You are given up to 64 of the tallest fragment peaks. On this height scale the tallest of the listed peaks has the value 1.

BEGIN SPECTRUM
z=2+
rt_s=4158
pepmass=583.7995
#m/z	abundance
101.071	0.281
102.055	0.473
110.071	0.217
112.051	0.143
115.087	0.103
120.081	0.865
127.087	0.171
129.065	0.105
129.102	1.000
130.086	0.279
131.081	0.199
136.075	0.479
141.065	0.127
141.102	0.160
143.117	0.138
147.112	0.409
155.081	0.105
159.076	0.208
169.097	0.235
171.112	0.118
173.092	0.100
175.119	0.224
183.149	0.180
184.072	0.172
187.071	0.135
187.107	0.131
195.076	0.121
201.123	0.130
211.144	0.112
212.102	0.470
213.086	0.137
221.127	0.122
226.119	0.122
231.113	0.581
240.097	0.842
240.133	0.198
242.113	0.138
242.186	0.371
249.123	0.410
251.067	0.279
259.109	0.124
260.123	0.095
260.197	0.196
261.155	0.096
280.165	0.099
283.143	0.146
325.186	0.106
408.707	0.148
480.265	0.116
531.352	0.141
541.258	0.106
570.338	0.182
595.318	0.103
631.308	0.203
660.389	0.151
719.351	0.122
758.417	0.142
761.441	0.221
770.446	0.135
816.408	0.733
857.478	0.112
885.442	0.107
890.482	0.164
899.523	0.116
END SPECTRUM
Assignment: EFETEASIIK, probability 0.99
PTMs: none; Molecular formula: C52H83N11O19; Theoretical neutral mass: 1165.5867 Da; Error: -1.9 ppm; Cleavages seen: 6 of 9; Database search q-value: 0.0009; Protein match: Rhodanese domain-containing protein (D9Q98_007962, A0A9D4THV5); Location: 307-316; Protein's organism: Chlorella vulgaris; Precursor neutral mass: 1165.584 Da; Residues whose order the peaks leave open: E1-F2, A6-I8
Ions assigned:
147.112: y1
260.197: y2
531.352: y5
660.389: y6
761.441: y7
890.482: y8
129.102: y1-H2O
130.086: y1-NH3
242.186: y2-H2O
259.109: b2-H2O
102.055: a1
249.123: a2
120.081: imm. F

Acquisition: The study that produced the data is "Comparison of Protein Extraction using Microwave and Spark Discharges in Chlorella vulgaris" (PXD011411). Taxonomy: Chlorella vulgaris. Pellets bead-homogenised in TRIS/NaCl/TCEP buffer with CHAPS rinse; acetone precipitation, TCEP reduction, iodoacetamide alkylation, trypsin digestion, C18 stage-tip desalting; nano-LC reversed-phase C18 245 min gradient on Q Exactive, DDA Top10 HCD, label-free. Proteolysis was carried out with trypsin. Spectra were acquired by HCD fragmentation; the instrument was Q Exactive.